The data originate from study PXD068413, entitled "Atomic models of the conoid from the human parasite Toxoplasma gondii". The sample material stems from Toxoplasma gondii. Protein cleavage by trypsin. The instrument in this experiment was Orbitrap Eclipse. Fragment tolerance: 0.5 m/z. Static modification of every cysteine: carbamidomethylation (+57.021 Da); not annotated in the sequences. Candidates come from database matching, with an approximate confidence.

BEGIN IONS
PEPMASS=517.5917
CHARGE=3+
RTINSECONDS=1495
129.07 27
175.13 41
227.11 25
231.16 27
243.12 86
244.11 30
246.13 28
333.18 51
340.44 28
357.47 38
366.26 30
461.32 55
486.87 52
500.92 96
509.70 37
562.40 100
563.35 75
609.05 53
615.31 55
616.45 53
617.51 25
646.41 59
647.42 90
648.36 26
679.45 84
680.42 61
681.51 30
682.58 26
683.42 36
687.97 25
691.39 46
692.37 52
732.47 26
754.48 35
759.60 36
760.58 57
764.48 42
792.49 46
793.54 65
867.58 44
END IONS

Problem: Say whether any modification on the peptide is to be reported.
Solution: No.

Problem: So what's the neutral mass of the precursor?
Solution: 1549.753 Da, from (m/z − 1.00728) × 3.

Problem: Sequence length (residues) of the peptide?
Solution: It contains 13 residues.

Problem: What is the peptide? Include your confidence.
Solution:
#1 CLRDTLTETQSAR [0.99]

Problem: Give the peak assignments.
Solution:
y1	175.13
y4++	231.16
y2 or a2	246.13
y3	333.18
y4	461.32
y5	562.40
b5	646.41
y6	691.39
y7	792.49

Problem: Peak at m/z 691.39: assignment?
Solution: The signal at m/z 691.39 corresponds to y6, namely the last 6 residues (ETQSAR), charge 1+.